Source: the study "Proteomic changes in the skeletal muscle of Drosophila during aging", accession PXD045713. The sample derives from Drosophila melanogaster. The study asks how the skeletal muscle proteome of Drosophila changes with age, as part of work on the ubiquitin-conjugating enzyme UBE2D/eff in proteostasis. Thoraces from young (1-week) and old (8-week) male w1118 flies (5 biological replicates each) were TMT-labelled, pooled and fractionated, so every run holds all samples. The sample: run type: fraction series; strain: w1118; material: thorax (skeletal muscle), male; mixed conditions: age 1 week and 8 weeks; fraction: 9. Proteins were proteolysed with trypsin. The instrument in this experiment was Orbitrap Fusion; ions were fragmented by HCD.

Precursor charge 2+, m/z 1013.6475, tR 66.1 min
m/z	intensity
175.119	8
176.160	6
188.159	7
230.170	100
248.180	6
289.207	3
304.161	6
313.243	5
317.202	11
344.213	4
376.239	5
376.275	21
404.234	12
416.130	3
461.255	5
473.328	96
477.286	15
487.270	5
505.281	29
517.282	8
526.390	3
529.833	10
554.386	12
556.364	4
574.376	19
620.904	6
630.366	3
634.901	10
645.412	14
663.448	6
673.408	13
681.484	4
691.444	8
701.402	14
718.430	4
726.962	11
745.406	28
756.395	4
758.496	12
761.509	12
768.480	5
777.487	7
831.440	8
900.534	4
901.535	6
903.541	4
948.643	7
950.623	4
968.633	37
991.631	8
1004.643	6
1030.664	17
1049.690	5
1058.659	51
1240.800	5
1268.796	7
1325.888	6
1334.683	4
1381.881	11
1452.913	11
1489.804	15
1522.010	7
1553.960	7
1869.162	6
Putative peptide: [TMT6plex]-SSTPVK[TMT6plex]PILATPK[TMT6plex]
How sure: 0.99
Mods: a TMT 6/10/11-plex tag on the N-terminus, a TMT 6/10/11-plex tag on K6 and a TMT 6/10/11-plex tag on K13
Formula: C85[13C]12H167N18[15N]3O24
Intensity explained: 78%
Cleavages seen: 10 of 12
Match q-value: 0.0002
Neutral mass: 2025.280 Da
Stretches of unproven order: P4-V5, P7-I8
Assigned peaks:
175.119	8	?
176.160	6	?
188.159	7	?
230.170	100	intact tag
248.180	6	?
289.207	3	a1
304.161	6	?
313.243	5	?
317.202	11	b1
344.213	4	?
376.239	5	a2
376.275	21	y1
404.234	12	b2
416.130	3	?
461.255	5	?
473.328	96	y2
477.286	15	a3
487.270	5	b3-18
505.281	29	b3
517.282	8	?
526.390	3	?
529.833	10	b6^2
554.386	12	internal-PVK[TMT6plex]
556.364	4	y3-18
574.376	19	y3
620.904	6	?
630.366	3	?
634.901	10	b8^2
645.412	14	y4
663.448	6	y8^2
673.408	13	a5
681.484	4	internal-K[TMT6plex]PIL
691.444	8	b9^2
701.402	14	b5
718.430	4	?
726.962	11	b10^2
745.406	28	?
756.395	4	?
758.496	12	y5
761.509	12	y10^2
768.480	5	b11-18^2
777.487	7	b11^2
831.440	8	?
900.534	4	?
901.535	6	?
903.541	4	?
948.643	7	?
950.623	4	y7-18
968.633	37	y7
991.631	8	?
1004.643	6	prec-18^2
1030.664	17	a6
1049.690	5	?
1058.659	51	b6
1240.800	5	a8
1268.796	7	b8
1325.888	6	y8
1334.683	4	?
1381.881	11	b9
1452.913	11	b10
1489.804	15	?
1522.010	7	y10
1553.960	7	b11
1869.162	6	?